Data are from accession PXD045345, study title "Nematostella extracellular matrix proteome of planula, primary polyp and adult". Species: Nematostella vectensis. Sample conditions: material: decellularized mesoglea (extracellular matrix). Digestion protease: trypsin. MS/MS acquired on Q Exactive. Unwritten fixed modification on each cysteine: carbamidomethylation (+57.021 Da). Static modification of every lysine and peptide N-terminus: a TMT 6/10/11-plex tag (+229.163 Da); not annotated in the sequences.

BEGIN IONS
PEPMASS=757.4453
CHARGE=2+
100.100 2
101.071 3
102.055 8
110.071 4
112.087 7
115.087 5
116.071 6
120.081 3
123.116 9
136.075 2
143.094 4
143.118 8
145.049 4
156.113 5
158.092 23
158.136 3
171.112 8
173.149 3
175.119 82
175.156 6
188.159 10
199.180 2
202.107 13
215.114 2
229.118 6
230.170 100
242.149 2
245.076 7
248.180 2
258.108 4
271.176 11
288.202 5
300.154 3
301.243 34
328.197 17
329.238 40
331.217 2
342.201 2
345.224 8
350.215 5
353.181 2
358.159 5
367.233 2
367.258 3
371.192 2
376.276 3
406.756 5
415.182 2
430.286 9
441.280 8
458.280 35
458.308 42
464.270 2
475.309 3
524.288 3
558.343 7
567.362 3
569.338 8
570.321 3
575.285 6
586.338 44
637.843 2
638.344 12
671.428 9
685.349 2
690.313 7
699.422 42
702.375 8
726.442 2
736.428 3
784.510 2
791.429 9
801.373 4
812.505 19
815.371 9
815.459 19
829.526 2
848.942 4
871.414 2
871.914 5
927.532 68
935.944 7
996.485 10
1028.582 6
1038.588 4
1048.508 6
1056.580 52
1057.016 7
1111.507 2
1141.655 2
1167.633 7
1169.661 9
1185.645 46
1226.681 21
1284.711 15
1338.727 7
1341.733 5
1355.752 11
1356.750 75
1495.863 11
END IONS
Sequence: VEQILDELGLR
Probability correct: 99%
Modifications: only the fixed ones
Formula: C64[13C]4H117N16[15N]O21
Matched intensity: 71%
Bonds covered: 10 of 10
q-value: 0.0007
Protein's organism: Nematostella vectensis
Stretches of unproven order: none
Fragment ions: 101.07 -> imm Q | 102.06 -> imm E | 112.09 -> imm R-NH3 | 143.12 -> LG-CO internal | 158.09 -> y1-NH3 | 171.11 -> LG internal | 175.12 -> y1 | 229.12 -> LD internal | 230.17 -> tag ion | 242.15 -> QI internal | 245.08 -> DE internal | 258.11 -> EQ internal | 271.18 -> y2-NH3 | 288.20 -> y2 | 300.15 -> ELG internal | 301.24 -> a1 | 328.20 -> y3-NH3 | 329.24 -> b1 | 342.20 -> ILD internal | 345.22 -> y3 | 353.18 -> EQI-H2O internal | 358.16 -> LDE internal | 371.19 -> EQI internal | 415.18 -> DELG internal | 430.29 -> a2 | 441.28 -> y4-NH3 | 458.28 -> b2 | 458.31 -> y4 | 558.34 -> a3 | 569.34 -> y5-H2O | 570.32 -> y5-NH3 | 586.34 -> b3 | 671.43 -> a4 | 685.35 -> y6-NH3 | 699.42 -> b4 | 702.38 -> y6 | 784.51 -> a5 | 812.51 -> b5 | 815.46 -> y7 | 927.53 -> b6 | 1028.58 -> a7 | 1056.58 -> b7 | 1167.63 -> y10-H2O | 1169.66 -> b8 | 1185.65 -> y10 | 1226.68 -> b9